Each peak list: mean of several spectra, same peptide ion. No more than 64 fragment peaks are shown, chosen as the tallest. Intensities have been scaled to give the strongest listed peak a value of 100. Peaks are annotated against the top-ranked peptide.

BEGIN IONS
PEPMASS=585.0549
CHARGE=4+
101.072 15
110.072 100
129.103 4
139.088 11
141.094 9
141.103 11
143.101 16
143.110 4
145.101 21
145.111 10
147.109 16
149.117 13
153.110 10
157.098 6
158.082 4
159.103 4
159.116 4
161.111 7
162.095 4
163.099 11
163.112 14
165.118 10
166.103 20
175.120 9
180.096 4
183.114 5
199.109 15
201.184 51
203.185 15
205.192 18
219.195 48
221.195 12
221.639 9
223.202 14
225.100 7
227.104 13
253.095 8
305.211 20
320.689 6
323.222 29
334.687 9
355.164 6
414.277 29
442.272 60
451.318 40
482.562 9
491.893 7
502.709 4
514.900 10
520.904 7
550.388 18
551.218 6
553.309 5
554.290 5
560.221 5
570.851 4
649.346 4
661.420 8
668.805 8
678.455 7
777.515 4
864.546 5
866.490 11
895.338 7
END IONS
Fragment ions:
- y1, 451.32
- y2, 550.39
- y4, 777.52
- y5, 864.55
- b1, 442.27
- b1²⁺, 221.64
- b3²⁺, 334.69
- b8²⁺, 668.81
- b9³⁺, 491.89
- b10³⁺, 520.90
- y3-NH3, 661.42
- a1, 414.28
- internal PEQ, 355.16
- imm. Q, 101.07
- imm. H, 110.07
- whole tag, 305.21
First choice: (+304.21)-HPEQC(+57.02)QHDHSVQVK(+304.21)
Confidence: 99%
Next best: none close
Modified residues: an iTRAQ 8-plex tag on the N-terminus, carbamidomethylation on C5 and an iTRAQ 8-plex tag on K14 | Molecular formula: C85[13C]14H157N31[15N]2O30S | Theoretical neutral mass: 2336.1905 Da | Explained intensity: 39% | Protein: Zinc uptake regulation protein (zur, P0AC51) | Order not shown by the fragments: P2-E3, Q4-D8, V11-Q12

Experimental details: The specimen is from Escherichia coli. The method of fragmentation was HCD.